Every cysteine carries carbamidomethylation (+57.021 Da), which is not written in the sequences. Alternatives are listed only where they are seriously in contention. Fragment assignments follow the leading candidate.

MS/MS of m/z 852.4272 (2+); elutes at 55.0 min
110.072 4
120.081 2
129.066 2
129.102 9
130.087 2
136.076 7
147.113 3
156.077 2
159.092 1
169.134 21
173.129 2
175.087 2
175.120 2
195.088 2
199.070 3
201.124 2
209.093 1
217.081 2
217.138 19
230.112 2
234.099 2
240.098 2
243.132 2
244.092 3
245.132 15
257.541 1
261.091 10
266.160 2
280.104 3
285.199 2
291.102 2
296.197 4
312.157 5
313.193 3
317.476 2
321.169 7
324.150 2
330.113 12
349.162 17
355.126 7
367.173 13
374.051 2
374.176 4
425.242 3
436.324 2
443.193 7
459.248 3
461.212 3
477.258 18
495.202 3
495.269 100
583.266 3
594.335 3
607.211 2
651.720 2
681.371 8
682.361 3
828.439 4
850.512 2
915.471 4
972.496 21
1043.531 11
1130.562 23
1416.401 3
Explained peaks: 110.07 imm. H, 120.08 imm. F, 129.07 int. AG, 129.10 y_1-H2O+, 130.09 y_1-NH3+, 147.11 y_1+, 173.13 int. SI-CO, 195.09 int. GH, 199.07 int. ES-H2O, 201.12 int. SI, 217.08 int. ES, 217.14 a_2+, 245.13 b_2+, 261.09 int. ME, 266.16 y_2-H2O+, 349.16 int. PGGH, 374.18 b_3+, 443.19 b_4-H2O+, 461.21 b_4+, 495.27 y_5+, 594.34 y_6+, 681.37 y_7+, 828.44 y_8+, 915.47 y_9+, 972.50 y_10+, 1043.53 y_11+, 1130.56 y_12+
Top hit: LMESISAGSFSVPGGHK (99%)
Modified residues: none | Formula: C74H118N20O24S | Error: +2.9 ppm | Share of listed intensity explained: 65% | Protein: Guanylate-binding protein 6 (GBP6, Q6ZN66) | Location: 417-433 | Neutral mass: 1702.840 Da | Residues whose order the peaks leave open: L1-M2, P13-H16

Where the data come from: Organism(s): Homo sapiens. The spectra were recorded with HCD fragmentation.